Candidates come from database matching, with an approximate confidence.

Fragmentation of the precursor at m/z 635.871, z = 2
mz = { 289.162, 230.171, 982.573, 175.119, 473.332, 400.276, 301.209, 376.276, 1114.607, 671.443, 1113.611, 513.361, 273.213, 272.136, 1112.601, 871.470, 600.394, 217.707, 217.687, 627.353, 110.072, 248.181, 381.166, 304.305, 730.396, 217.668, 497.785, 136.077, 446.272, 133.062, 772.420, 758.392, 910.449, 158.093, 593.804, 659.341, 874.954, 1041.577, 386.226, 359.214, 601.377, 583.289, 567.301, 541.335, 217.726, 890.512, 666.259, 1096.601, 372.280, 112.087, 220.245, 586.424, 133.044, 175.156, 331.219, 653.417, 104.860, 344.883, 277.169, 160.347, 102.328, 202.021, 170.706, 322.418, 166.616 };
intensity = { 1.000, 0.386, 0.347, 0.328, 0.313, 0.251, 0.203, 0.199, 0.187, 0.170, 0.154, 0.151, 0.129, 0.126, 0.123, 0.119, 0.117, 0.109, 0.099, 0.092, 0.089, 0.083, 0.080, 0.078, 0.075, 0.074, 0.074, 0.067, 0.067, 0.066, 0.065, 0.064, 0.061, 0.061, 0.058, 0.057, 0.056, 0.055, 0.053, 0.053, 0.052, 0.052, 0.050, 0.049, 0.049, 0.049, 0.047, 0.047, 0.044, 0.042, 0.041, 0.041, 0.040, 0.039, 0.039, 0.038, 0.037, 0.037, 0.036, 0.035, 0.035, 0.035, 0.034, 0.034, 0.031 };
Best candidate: (+229.16)-AVISAPVDNR
Assignment confidence: 99%
Theoretical neutral mass: 1269.7244 Da | Backbone bonds with an ion: 6 of 9 | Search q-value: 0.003 | Protein match: Secretogranin-1 (Chgb, O35314) | Protein positions: 17-26 | Observed mass: 1269.727 Da | Termini: one end was not made by the enzyme | Order not fixed by the main ion series: A5-D8
Peak assignments: 112.087 [immonium R-NH3], 158.093 [y1-NH3], 175.119 [y1], 230.171 [cleaved tag], 272.136 [y2-NH3], 273.213 [a1], 289.162 [y2], 301.209 [b1], 372.280 [a2], 400.276 [b2], 513.361 [b3], 583.289 [y5-NH3], 600.394 [b4], 627.353 [precursor-NH3++], 653.417 [b5-H2O], 758.392 [y7], 871.470 [y8], 982.573 [b8], 1096.601 [b9]

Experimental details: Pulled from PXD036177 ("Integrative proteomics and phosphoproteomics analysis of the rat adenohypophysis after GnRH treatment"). The sample was obtained from Rattus norvegicus. Sample conditions: material: adenohypophysis; multiplexed conditions: negative control and GnRH (gonadorelin) treated. Protein cleavage by trypsin. The instrument was Q Exactive HF, and the fragmentation method was HCD.